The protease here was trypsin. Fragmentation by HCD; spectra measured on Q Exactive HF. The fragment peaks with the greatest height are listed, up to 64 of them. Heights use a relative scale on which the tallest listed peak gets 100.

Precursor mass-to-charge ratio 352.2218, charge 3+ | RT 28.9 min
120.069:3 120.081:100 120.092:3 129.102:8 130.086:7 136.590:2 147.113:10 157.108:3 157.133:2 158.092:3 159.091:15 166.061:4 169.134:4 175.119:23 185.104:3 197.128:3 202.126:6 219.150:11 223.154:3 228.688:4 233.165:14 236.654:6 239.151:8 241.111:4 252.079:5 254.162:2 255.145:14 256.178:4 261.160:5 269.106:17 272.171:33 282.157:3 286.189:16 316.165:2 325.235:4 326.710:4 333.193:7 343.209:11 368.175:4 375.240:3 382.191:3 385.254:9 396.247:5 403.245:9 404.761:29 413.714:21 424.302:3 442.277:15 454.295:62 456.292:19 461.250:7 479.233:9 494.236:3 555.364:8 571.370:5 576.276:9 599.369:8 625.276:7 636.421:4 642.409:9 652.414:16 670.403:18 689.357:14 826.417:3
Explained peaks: 175.119 = y1, 272.171 = y2, 136.590 = y2^2, 385.254 = y3, 456.292 = y4, 555.364 = y5, 652.414 = y6, 326.710 = y6^2, 404.761 = y7^2, 454.295 = y8^2, 403.245 = b3, 202.126 = b3^2, 599.369 = b5, 670.403 = b6, 157.108 = y1-18, 158.092 = y1-17, 254.162 = y2-18, 255.145 = y2-17, 396.247 = y7-17^2, 219.150 = a2, 571.370 = a5, 642.409 = a6, 169.134 = internal PV-28, 197.128 = internal PV, 256.178 = internal VR, 120.081 = F immonium
Ranking:
#1 FVRPVALPR, near certain, 99%
Modified residues: none
Elemental formula: C50H83N15O10
Calculated monoisotopic mass: 1053.6447 Da
Precursor error: -1.1 ppm
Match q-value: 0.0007
Measured neutral mass: 1053.644 Da